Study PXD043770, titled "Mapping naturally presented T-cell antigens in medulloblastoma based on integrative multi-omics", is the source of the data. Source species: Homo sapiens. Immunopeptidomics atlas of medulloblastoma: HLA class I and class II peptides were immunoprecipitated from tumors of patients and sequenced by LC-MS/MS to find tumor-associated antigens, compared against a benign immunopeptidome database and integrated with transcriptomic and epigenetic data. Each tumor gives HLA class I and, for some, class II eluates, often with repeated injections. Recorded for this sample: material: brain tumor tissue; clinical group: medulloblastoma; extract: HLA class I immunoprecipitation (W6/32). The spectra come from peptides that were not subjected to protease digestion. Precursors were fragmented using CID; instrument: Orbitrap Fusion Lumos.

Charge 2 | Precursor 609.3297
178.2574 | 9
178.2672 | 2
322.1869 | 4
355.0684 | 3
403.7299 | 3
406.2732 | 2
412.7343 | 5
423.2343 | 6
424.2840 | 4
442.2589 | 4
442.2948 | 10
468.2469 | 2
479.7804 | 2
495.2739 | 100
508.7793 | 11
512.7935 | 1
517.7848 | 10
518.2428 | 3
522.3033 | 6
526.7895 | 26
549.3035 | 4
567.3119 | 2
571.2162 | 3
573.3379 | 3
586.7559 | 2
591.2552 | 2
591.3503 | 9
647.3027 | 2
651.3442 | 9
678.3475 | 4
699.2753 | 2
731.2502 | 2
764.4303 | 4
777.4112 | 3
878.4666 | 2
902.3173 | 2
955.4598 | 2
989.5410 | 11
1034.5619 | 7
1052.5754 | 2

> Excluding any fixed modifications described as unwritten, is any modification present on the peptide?
No modifications to list.

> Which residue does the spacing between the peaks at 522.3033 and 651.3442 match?
That is a gap of 129.0409, so it matches glutamate (E) (residue mass 129.0426).

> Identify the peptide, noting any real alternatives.
1) EVPQIEVTRF - firm

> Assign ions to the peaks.
ion	m/z
y2	322.1869
y3	423.2343
internal PQIE	468.2469
y8^2	495.2739
b9-H2O^2	517.7848
y4	522.3033
b9^2	526.7895
b5-H2O	549.3035
b5	567.3119
y5	651.3442
b6-H2O	678.3475
y6	764.4303
b7-H2O	777.4112
b8-H2O	878.4666
y8	989.5410
b9-H2O	1034.5619
b9	1052.5754

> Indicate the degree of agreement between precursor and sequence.
The calculated m/z is 609.3299, so the error is -0.3 ppm.

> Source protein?
RAB11-binding protein RELCH (RELCH, Q9P260), residues 778 to 787.

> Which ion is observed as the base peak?
The ion y8^2 gives the peak at m/z 495.2739; it corresponds to the last 8 residues (PQIEVTRF), charge 2+.

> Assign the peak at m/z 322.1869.
At m/z 322.1869 the ion is y2, which denotes the last 2 residues (RF), charge 1+.